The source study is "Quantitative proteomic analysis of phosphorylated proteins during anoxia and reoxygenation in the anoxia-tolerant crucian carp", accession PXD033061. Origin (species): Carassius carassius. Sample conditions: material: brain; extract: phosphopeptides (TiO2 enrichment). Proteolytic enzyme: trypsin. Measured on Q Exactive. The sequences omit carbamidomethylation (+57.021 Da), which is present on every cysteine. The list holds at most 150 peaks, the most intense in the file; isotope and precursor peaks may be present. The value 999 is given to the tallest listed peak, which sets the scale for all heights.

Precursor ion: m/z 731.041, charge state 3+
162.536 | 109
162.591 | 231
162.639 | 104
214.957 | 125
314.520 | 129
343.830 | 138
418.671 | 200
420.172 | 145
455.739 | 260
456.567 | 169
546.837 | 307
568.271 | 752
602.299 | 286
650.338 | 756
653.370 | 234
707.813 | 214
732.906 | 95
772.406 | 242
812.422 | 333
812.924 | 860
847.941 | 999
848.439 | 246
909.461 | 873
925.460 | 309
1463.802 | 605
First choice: [Gln->pyro-Glu]-QTIGNACGTIGLIHAVANNQR - good, 90%
Monoisotopic mass: 2190.0964 Da; Bonds covered: 7 of 20; Stretches of unproven order: Q1-N5, G8-T9, I10-I13, A15-V16, A17-R21
Ion assignments:
ion	m/z
b6+	568.27
y5+	602.30
y12++	653.37
y7+	772.41
y15++	812.42
y16++	847.94
y16++ iso1	848.44
y8+	909.46
y14+	1463.80